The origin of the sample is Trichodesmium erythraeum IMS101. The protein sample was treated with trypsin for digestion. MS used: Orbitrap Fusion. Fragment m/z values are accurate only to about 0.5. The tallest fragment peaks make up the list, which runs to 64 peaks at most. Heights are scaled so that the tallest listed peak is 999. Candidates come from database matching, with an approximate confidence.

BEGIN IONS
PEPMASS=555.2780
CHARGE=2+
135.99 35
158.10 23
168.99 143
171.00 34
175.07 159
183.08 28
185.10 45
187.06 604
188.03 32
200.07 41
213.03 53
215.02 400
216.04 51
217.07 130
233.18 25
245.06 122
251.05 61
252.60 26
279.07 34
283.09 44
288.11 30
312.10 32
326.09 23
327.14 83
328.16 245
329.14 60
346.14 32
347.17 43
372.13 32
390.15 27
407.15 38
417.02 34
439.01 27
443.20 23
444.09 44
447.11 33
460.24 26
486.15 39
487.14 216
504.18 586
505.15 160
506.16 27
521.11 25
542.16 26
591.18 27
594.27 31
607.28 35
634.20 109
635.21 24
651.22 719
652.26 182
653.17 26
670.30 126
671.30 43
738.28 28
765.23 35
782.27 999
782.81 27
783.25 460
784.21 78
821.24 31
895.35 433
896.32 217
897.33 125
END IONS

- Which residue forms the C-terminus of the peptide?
  R, arginine.

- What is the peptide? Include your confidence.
  DVIMFPTMR
Match probability: 99%
Runners-up: none

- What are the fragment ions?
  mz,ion
158.10,y(1)-NH3
175.07,y(1)
187.06,a(2)
215.02,b(2)
252.60,y(4)++
288.11,y(2)-H2O
326.09,y(5)++
328.16,b(3)
390.15,y(3)-NH3
407.15,y(3)
486.15,y(4)-H2O
487.14,y(4)-NH3
504.18,y(4)
505.15,y(4) isotope
634.20,y(5)-NH3
635.21,y(5)-NH3 isotope
651.22,y(5)
652.26,y(5) isotope
765.23,y(6)-NH3
782.27,y(6)
895.35,y(7)
896.32,y(7) isotope

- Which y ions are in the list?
  y1, y3, y4, y5, y6 and y7.

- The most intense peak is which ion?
  m/z 782.27 corresponds to y(6), i.e. the last 6 residues (MFPTMR), charge 1+.